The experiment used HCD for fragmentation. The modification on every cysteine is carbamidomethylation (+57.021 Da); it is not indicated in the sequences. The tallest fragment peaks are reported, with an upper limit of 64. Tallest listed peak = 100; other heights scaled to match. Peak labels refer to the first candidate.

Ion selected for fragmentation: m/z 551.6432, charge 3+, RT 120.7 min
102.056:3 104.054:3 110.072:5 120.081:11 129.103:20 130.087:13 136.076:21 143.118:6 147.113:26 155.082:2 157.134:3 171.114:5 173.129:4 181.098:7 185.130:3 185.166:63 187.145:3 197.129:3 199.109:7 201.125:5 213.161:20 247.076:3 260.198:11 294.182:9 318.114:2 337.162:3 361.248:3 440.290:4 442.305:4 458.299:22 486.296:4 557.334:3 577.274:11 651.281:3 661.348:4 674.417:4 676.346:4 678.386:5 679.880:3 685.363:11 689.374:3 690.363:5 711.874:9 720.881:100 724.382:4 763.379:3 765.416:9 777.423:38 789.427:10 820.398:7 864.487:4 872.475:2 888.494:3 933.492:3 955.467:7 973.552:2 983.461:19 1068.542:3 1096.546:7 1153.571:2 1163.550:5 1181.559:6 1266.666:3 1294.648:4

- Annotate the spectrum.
  147.113: y1; 260.198: y2; 361.248: y3; 458.299: y4; 678.386: y6; 765.416: y7; 864.487: y8; 685.363: y12++; 720.881: y13++; 777.423: y14++; 213.161: b2; 789.427: b7; 888.494: b8; 129.103: y1-H2O; 130.087: y1-NH3; 440.290: y4-H2O; 711.874: y13-H2O++; 185.166: a2; 157.134: int. LA-CO; 171.114: int. PT-CO; 181.098: int. PT-H2O; 185.130: int. LA; 199.109: int. PT; 120.081: imm. F; 136.076: imm. Y

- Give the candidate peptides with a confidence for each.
  VLASRFDVSGYPTIK (very high, 99%)

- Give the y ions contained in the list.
  y1, y2, y3, y4, y6, y7, y8, y12, y13 and y14.

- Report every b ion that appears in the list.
  b2, b7 and b8.